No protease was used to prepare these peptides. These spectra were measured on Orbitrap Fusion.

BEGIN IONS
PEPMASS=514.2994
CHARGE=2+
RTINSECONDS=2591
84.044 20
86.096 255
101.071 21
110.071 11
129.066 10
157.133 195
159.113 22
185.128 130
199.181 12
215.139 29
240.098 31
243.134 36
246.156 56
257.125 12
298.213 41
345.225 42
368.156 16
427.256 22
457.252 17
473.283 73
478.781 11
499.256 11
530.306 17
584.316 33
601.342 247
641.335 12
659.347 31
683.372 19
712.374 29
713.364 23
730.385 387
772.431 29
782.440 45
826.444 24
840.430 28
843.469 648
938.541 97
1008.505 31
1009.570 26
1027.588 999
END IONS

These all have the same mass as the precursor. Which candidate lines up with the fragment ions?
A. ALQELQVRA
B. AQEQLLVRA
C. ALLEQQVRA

Answer: C

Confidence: 0.99
Annotation: 84.044 (E-H2O immonium), 86.096 (L/I immonium), 101.071 (Q immonium), 157.133 (a2), 185.128 (b2), 215.139 (int LE-CO), 243.134 (int LE), 246.156 (y2), 257.125 (int QQ), 298.213 (b3), 345.225 (y3), 427.256 (b4), 473.283 (y4), 478.781 (y8^2+), 584.316 (y5-NH3), 601.342 (y5), 683.372 (b6), 712.374 (y6-H2O), 713.364 (y6-NH3), 730.385 (y6), 782.440 (b7), 826.444 (y7-NH3), 843.469 (y7), 938.541 (b8), 1027.588 (precursor)